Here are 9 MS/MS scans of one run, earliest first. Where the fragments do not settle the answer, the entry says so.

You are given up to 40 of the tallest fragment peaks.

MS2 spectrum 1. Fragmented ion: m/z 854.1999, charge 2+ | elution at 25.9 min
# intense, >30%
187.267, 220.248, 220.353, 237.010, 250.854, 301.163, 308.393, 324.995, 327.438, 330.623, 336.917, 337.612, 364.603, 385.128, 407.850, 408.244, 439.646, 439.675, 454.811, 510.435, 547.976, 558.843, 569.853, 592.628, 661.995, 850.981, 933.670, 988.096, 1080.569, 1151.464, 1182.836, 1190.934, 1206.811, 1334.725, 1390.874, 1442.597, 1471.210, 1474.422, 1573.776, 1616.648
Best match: no reliable match

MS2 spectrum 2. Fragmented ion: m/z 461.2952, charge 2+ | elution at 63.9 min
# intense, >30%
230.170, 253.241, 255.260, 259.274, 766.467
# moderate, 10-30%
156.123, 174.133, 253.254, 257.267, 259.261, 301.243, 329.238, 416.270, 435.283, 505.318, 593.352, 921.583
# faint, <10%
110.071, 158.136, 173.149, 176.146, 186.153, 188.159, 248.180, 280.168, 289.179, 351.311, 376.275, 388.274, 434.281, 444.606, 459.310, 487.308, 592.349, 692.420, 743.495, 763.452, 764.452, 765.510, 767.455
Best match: unassigned

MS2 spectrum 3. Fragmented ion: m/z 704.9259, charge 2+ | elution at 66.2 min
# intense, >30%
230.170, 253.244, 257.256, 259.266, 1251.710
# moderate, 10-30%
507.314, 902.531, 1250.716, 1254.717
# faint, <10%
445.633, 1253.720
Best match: not identified

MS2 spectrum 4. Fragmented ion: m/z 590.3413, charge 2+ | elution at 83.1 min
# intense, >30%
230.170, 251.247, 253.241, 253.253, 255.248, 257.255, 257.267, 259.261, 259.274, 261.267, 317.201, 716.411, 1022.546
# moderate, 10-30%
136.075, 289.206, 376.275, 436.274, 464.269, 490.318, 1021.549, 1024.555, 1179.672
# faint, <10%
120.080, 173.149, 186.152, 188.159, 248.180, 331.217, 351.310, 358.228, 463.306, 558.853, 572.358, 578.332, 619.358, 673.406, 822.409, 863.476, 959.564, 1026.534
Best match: [+229.1629]-SFPEGGK[+229.1629] - 85%; alternatively none of these - 15%
Modified residues: a TMT 6/10/11-plex tag on the N-terminus and a TMT 6/10/11-plex tag on K7 | Precursor error: -1.8 ppm | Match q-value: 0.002 | Stretches of unproven order: none
Fragment assignments: 376.275 y1, 490.318 y3, 619.358 y4, 716.411 y5, 863.476 y6, 317.201 b1, 464.269 b2, 289.206 a1, 436.274 a2, 1179.672 prec, 120.080 imm F, 230.170 whole tag

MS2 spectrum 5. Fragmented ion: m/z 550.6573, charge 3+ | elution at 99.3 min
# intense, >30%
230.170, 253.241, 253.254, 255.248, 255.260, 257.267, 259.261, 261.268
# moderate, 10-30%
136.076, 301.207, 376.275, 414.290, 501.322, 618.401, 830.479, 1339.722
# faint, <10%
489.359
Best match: [+229.1629]-ALSYRPDELK[+229.1629] - 98%
Modified residues: a TMT 6/10/11-plex tag on the N-terminus and a TMT 6/10/11-plex tag on K10 | Precursor error: -3.2 ppm | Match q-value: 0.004 | Stretches of unproven order: Y4-R5, P6-D7
Fragment assignments: 376.275 y1, 489.359 y2, 618.401 y3, 830.479 y5, 301.207 b1, 414.290 b2, 501.322 b3, 136.076 imm Y, 230.170 whole tag

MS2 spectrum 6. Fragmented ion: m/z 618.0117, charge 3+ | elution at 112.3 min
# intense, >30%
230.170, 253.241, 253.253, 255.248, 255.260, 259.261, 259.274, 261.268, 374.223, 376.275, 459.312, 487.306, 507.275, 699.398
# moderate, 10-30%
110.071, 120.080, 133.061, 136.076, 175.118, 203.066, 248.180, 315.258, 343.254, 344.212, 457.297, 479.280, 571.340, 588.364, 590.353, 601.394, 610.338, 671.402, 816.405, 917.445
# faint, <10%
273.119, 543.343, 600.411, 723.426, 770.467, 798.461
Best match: [+229.1629]-NYPPDTVILHQIGR - 80%; alternatively none of these - 20%
Fragment assignments: 175.118 y1, 610.338 y5, 723.426 y6, 344.212 b1, 507.275 b2, 816.405 b5, 917.445 b6, 479.280 a2, 110.071 imm H, 136.076 imm Y, 230.170 whole tag

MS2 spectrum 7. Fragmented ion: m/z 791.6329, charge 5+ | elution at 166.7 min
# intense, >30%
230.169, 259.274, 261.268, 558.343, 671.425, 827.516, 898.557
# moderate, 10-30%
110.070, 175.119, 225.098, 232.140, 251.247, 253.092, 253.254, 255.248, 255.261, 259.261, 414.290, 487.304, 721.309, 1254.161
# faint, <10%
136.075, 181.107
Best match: [+229.1629]-VSAAIVGALPSHDPDEINK[+229.1629]DIDSVK[+229.1629]EYIDR - 60%; alternatively none of these - 40%
Fragment assignments: 175.119 y1, 1254.161 y17++, 487.304 b3, 558.343 b4, 671.425 b5, 827.516 b7, 898.557 b8, 225.098 internal SH, 253.092 internal HD, 110.070 imm H, 136.075 imm Y, 230.169 whole tag

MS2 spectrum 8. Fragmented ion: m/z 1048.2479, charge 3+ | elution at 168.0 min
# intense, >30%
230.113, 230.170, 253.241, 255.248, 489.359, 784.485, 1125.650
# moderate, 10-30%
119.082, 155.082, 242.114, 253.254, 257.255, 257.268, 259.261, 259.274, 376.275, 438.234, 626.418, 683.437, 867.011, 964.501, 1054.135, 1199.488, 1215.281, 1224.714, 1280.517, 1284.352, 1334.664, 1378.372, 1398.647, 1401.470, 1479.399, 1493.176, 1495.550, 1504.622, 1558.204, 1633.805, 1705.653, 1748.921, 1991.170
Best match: no peptide assigned

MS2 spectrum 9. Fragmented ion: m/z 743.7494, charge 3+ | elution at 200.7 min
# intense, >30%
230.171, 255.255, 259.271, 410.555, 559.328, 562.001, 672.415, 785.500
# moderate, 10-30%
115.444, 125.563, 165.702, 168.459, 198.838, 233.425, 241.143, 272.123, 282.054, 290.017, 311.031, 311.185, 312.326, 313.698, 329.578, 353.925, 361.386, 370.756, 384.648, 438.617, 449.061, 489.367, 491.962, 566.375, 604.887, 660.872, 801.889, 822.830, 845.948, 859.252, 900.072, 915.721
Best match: unknown

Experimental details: The analysed material came from Mytilus galloprovincialis. Conditions of this sample: material: oocytes; multiplexed conditions: seawater control, DMSO 1.5 M, ethylene glycol 1.5 M, each cryoprotectant with flash freezing or monitored slow freezing; fraction: 5. Proteolysis: trypsin. Tandem mass spectra were obtained on LTQ Orbitrap Elite.